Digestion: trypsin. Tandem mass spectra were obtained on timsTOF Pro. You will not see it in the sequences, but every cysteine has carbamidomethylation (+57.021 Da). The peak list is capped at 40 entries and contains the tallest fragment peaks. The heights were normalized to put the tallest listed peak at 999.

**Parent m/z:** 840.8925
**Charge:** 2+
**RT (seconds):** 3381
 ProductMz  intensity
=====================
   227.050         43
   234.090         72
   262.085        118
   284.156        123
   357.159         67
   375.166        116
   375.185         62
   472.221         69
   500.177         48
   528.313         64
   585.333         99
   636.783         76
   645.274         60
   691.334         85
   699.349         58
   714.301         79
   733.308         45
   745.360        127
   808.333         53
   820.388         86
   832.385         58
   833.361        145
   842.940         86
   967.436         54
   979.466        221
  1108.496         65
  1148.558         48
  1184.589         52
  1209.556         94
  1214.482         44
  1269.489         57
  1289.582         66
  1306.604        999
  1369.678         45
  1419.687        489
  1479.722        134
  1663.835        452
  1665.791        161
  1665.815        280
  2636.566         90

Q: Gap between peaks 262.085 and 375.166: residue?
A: Gap: 113.081 | Match: leucine or isoleucine (L/I) | Residue mass: 113.084

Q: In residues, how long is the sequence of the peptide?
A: Residue count: 15.

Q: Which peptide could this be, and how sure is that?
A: TCLPTEFSCGGPLNK
Match probability: 99%

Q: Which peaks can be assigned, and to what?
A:
1306.604: y12
1419.687: y13
979.466: y9
745.360: y7
262.085: b2
375.166: b3
585.333: y6
1209.556: y11
234.090: a2
472.221: b4
357.159: b3-H2O
1289.582: y12-NH3
1108.496: y10
528.313: y5
832.385: y8